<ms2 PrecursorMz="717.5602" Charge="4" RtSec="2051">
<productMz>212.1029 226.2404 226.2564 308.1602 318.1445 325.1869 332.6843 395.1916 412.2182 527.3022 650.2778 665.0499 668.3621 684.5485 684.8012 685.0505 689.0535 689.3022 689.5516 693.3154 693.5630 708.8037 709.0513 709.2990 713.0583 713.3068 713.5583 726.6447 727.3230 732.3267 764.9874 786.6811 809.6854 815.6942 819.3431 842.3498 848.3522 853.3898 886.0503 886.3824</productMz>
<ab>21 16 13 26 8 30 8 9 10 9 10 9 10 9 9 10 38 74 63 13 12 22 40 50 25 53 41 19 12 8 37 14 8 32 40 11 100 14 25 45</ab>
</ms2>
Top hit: NPLSYDTQGRDSS(+79.97)VEEESEHSHKR
P(correct): 0.25
Next best: NPLSYDTQGRDSSVEEES(+79.97)EHSHKR (prob. 0.25); NPLSYDTQGRDS(+79.97)SVEEESEHSHKR (prob. 0.20); NPLSYDT(+79.97)QGRDSSVEEESEHSHKR (prob. 0.10)
These differ only in where the modification sits.
Precursor neutral mass: 2866.212 Da
Identified fragments for the leading candidate: 848.3522 y21 3+, 689.3022 y23 4+ isotope, 689.5516 y23 4+ 2nd isotope, 713.3068 p-NH3 4+, 886.3824 y22 3+ isotope, 713.5583 p-NH3 4+ isotope, 819.3431 y20 3+, 689.0535 y23 4+, 764.9874 y19 3+, 325.1869 b3, 308.1602 b3-NH3, 713.0583 p-H2O 4+, 886.0503 y22 3+, 212.1029 b2, 726.6447 y18 3+, 650.2778 y16 3+, 412.2182 b4, 395.1916 b4-NH3, 527.3022 y4, 332.6843 y5 2+

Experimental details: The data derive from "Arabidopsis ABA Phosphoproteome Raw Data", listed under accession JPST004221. Origin (species): Arabidopsis thaliana. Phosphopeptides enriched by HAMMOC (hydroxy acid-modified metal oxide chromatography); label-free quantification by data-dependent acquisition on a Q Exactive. Conditions of this sample: strain: Col-0; genotype: wild type; material: root; treatment: abscisic acid (ABA); dose: 50 µM; time: 0 min; extract: phosphopeptide enrichment (HAMMOC). Enzyme: trypsin. The measurements used Q Exactive as the mass spectrometer and HCD for fragmentation.